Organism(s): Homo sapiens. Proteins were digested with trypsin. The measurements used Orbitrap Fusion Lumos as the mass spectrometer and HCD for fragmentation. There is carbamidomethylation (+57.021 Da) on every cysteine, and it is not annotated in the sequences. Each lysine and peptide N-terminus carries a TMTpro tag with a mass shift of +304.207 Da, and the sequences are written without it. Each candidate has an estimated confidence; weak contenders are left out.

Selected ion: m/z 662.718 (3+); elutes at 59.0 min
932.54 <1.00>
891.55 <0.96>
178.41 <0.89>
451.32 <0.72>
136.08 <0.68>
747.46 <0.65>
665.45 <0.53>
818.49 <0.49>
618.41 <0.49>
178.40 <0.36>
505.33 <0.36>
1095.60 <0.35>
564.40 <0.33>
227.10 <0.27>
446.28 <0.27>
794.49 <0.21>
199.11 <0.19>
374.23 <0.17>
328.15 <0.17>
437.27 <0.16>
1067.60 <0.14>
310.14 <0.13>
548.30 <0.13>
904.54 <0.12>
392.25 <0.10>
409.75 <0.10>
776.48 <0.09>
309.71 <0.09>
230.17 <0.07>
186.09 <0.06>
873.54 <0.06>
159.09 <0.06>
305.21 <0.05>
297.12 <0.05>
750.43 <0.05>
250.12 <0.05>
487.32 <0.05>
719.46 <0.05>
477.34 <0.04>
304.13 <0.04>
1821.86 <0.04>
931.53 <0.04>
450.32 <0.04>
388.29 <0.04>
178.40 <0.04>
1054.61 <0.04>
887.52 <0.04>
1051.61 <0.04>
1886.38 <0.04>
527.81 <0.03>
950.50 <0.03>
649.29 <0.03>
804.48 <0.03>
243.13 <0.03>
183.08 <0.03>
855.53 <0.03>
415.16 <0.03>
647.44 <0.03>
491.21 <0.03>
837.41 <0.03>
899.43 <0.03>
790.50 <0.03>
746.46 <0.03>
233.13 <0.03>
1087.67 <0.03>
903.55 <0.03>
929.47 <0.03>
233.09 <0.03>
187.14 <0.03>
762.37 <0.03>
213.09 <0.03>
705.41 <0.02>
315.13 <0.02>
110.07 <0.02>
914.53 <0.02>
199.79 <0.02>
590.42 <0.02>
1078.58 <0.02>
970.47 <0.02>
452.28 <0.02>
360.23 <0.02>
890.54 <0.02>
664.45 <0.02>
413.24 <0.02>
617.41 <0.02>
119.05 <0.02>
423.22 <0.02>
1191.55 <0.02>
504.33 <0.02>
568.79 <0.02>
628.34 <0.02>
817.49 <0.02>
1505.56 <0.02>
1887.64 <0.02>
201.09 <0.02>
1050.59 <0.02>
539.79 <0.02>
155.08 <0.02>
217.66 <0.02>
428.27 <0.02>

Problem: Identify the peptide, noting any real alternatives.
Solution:
1. SILEANYPETLK | 0.99

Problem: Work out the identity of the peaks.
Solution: immonium Y 136.08, int. EA-H2O 183.08, int. AN 186.09, int. PE-CO 199.11, int. EA 201.09, int. PE 227.10, int. LE 243.13, int. EAN-H2O 297.12, tag ion 305.21, int. PET-H2O 310.14, int. EAN 315.13, int. PET 328.15, b_1 392.25, y_5-H2O 2+ 437.27, y_5 2+ 446.28, y_1 451.32, a_2 477.34, b_2-H2O 487.32, int. YPET 491.21, b_2 505.33, y_6 2+ 527.81, y_2 564.40, a_3 590.42, b_3 618.41, y_3-H2O 647.44, y_3 665.45, a_4 719.46, b_4 747.46, y_4-H2O 776.48, a_5 790.50, y_4 794.49, b_5 818.49, y_5-H2O 873.54, y_5 891.55, a_6 904.54, b_6-H2O 914.53, b_6 932.54, y_6 1054.61, a_7 1067.60, b_7-NH3 1078.58, b_7 1095.60

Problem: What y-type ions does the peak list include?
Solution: y1, y2, y3, y4, y5 and y6.

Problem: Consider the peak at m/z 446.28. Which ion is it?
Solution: Peak m/z 446.28 -> y_5 2+: the last 5 residues (PETLK), charge 2+.

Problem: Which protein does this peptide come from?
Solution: SEC14-like protein 4 (SEC14L4, Q9UDX3), residues 176 to 187.

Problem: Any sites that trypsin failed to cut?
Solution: Missed sites: 0.